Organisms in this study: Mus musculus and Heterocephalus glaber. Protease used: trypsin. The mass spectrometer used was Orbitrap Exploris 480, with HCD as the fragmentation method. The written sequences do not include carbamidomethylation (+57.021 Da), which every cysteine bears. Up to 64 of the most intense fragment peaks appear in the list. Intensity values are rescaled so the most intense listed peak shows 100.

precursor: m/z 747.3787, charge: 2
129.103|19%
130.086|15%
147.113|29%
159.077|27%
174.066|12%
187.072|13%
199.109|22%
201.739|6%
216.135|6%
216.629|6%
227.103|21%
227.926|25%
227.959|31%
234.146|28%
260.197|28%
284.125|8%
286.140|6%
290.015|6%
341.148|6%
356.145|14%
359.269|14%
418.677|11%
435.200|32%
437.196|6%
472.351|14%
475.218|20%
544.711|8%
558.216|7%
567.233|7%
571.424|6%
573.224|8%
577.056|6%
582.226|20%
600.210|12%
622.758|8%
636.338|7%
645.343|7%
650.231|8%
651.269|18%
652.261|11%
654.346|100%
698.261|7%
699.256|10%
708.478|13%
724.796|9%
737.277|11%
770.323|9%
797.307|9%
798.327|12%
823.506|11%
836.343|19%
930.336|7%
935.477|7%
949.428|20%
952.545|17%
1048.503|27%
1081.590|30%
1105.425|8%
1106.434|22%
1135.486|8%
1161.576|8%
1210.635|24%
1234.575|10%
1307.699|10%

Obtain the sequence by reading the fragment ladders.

The neutral mass is 1492.743 Da for the 2+ precursor at m/z 747.3787.

y ladder from the C-terminus, baseline water + proton = 19.018:
y1 147.113: +128.095 = K
y2 260.197: +113.084 = L/I
y3 359.269: +99.072 = V
y4 472.351: +113.082 = L/I
y5 571.424: +99.073 = V
y6 708.478: +137.054 = H
y7 823.506: +115.028 = D
y8 952.545: +129.039 = E
y9 1081.590: +129.045 = E
y10 1210.635: +129.045 = E
y11 1307.699: +97.064 = P
The whole peptide (MH+) lies 186.05 above the last y ion, matching a gap (could be A + D, or E + G, in either order)

Starting from a proton (1.007), the b series reads from the N-terminus:
b 187.072: +186.065 = a gap (could be W, or A + D, or E + G, in either order)
b 284.125: +97.053 = P
b 1135.486: +851.361 = an open gap
Between the last b ion and the whole peptide (MH+ - H2O): 340.25 = an open gap

These singly charged ions give only part of the sequence: [186.065 Da]PEEEDHVLVLK. I and L are not distinguished.

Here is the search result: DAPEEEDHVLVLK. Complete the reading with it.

DA accounts for the 186.065 gap (calc. 186.064).
The peptide's calculated mass is 1492.741 Da.

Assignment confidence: very strong, 99%
Ions assigned: 129.103 = y1-H2O, 130.086 = y1-NH3, 147.113 = y1, 159.077 = a2, 187.072 = b2, 260.197 = y2, 284.125 = b3, 356.145 = internal-PEE, 359.269 = y3, 472.351 = y4, 571.424 = y5, 645.343 = y11-H2O^2, 654.346 = y11^2, 708.478 = y6, 737.277 = internal-PEEEDH, 823.506 = y7, 952.545 = y8, 1081.590 = y9, 1135.486 = b10, 1210.635 = y10, 1234.575 = b11, 1307.699 = y11